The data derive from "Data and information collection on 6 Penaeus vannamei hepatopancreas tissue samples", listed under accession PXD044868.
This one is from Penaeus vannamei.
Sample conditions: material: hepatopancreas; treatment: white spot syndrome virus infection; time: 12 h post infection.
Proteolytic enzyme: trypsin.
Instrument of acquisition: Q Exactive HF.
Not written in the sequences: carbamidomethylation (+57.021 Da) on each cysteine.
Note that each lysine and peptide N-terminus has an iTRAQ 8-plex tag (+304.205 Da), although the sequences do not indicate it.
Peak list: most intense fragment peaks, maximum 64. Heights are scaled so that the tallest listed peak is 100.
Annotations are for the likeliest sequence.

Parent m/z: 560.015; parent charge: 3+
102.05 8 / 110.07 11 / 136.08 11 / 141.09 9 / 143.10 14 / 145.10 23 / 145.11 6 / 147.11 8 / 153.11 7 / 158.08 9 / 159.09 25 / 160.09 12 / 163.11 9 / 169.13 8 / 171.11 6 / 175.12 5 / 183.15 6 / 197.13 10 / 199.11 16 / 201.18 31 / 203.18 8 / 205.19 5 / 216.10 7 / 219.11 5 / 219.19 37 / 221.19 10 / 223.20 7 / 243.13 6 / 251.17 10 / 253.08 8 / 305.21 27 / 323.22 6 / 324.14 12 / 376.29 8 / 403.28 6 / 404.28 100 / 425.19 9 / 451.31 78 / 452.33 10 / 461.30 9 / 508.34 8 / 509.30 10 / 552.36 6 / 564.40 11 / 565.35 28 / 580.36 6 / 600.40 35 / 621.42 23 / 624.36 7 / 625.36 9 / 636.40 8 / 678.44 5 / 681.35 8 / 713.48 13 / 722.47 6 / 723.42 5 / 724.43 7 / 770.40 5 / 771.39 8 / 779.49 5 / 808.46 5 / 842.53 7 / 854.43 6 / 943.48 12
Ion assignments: 451.31 [y1] | 564.40 [y2] | 621.42 [y3] | 722.47 [y4] | 404.28 [b1] | 600.40 [b3] | 713.48 [b4] | 842.53 [b5] | 580.36 [y8-H2O²⁺] | 376.29 [a1] | 102.05 [imm E]
First choice: VPVLENTGIK
How sure: 0.99
Mods: only the fixed ones | Theoretical neutral mass: 1677.0286 Da | Cleavages seen: 8 of 9 | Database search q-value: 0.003 | Source protein: Putative sarcosine dehydrogenase, mitochondrial isoform 1 (C7M84_018320, A0A3R7NQ54) | Residues: 158-167 | Organism: Penaeus vannamei | Order not shown by the fragments: P2-V3